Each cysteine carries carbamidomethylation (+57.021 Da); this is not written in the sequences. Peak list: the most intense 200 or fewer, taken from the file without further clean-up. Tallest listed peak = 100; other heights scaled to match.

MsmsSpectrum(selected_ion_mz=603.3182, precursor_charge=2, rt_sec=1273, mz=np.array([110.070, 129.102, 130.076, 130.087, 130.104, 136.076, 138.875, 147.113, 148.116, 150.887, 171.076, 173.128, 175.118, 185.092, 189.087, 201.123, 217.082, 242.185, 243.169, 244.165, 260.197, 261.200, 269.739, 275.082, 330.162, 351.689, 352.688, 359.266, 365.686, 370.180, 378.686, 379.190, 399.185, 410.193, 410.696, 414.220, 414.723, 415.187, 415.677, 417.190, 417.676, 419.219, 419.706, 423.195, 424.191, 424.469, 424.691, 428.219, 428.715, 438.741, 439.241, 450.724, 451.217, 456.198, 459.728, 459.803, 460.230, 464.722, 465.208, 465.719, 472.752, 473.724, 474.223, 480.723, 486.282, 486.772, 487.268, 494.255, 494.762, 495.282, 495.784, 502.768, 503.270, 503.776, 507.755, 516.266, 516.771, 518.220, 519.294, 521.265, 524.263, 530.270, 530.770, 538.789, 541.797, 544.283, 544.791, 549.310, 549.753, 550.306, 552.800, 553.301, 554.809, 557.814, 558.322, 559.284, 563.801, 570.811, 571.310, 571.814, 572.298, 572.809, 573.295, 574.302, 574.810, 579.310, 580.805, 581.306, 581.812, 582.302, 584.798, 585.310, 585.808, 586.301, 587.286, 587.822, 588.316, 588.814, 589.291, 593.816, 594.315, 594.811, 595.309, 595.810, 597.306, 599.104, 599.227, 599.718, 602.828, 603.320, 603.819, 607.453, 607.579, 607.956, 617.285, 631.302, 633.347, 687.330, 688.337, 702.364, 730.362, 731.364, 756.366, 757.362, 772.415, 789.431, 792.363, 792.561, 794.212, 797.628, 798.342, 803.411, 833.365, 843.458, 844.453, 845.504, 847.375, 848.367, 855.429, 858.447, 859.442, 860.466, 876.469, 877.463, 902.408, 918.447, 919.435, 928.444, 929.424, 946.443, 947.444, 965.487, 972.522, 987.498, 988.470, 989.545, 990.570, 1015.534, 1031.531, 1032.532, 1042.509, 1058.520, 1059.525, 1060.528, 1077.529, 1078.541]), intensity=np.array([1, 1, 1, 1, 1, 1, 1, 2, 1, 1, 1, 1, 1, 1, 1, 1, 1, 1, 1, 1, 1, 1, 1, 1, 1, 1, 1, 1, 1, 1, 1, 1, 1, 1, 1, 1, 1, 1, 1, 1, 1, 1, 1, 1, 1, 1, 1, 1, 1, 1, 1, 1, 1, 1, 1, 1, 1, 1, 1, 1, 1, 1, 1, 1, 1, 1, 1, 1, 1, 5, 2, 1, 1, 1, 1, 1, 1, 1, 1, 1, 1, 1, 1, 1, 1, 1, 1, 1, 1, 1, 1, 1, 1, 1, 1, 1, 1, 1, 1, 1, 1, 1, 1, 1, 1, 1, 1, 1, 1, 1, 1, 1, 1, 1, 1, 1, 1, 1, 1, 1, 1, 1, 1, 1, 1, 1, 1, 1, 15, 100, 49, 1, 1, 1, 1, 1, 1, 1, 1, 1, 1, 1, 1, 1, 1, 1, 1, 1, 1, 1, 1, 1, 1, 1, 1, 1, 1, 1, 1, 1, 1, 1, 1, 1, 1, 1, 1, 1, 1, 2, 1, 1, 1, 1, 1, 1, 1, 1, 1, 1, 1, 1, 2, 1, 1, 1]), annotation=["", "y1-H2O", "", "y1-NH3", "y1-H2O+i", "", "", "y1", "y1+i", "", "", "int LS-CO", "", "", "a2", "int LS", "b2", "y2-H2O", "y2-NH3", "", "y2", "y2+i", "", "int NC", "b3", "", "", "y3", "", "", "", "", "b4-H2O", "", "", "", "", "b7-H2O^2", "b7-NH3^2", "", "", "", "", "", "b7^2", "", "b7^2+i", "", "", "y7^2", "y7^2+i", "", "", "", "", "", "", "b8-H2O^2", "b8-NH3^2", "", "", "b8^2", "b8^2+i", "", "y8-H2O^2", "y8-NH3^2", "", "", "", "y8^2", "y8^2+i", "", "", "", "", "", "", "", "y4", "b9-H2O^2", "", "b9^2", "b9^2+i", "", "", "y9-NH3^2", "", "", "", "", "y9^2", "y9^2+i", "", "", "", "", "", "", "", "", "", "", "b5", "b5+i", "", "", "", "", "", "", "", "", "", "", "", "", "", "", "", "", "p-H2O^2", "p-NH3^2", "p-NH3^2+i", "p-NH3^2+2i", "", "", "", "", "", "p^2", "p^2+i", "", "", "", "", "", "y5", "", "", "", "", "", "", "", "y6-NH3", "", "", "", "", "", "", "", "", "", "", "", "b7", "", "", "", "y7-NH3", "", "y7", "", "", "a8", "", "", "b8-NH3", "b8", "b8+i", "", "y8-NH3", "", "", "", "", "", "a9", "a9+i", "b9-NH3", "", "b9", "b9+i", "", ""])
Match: TDLSRNCVIK
ID confidence: very high, 99%
Modifications: only the fixed ones
Chemical formula: C49H88N16O17S
Explained intensity: 86%
Cleavages seen: 8 of 9
Neutral mass: 1204.622 Da
Order not fixed by the main ion series: S4-R5

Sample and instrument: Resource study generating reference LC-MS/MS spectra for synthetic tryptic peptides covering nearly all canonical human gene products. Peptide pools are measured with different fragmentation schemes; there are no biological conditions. Sample details: run type: standard. Fragmentation type: HCD. The sample consists of synthetic peptides.